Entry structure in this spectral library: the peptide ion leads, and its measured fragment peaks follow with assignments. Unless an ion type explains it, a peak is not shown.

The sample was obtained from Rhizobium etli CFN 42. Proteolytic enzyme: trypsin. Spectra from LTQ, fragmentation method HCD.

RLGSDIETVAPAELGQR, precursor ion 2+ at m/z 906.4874
157.109[5] [y1-18]
175.120[55] [y1]
343.171[5] [y3-17]
473.285[42] [y4]
512.247[17] [b5-17]
529.275[77] [b5]
753.394[6] [b7-18]
770.413[20] [y7]
771.403[9] [b7]
897.480[28] [precursor-18^2]
897.972[100] [precursor-17^2]
971.515[16] [b9]
1041.566[17] [y10]
1042.561[43] [b10]
1170.604[6] [y11]
1171.615[6] [y11 M+1]
1210.639[7] [b12]
1283.701[78] [y12]
1339.677[30] [b13]
1452.776[6] [b14]
1655.870[7] [y16]
Confidence in the match: 99%